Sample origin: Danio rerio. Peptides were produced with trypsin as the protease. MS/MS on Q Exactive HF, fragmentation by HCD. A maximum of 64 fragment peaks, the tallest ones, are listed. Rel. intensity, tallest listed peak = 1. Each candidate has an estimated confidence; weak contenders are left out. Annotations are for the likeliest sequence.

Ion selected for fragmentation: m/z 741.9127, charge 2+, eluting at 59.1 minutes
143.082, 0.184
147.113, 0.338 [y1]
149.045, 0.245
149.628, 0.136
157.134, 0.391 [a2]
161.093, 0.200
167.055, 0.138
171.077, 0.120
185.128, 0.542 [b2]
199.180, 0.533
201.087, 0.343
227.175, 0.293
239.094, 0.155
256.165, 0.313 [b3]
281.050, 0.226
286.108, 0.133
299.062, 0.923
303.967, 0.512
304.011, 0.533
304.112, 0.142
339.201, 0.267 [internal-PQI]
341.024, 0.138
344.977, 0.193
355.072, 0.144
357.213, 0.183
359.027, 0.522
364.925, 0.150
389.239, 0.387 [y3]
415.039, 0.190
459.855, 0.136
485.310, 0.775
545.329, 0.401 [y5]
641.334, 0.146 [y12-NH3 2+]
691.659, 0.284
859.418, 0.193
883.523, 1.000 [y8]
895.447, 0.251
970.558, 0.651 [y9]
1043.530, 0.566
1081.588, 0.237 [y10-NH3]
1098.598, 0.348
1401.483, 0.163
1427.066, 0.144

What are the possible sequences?
ALAEQSPQIGVLEK (99%)

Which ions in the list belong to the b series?
b2 and b3.

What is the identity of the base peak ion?
Identity of m/z 883.523: y8 - the last 8 residues (PQIGVLEK), charge 1+.

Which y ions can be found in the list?
y1, y3, y5, y8 and y9.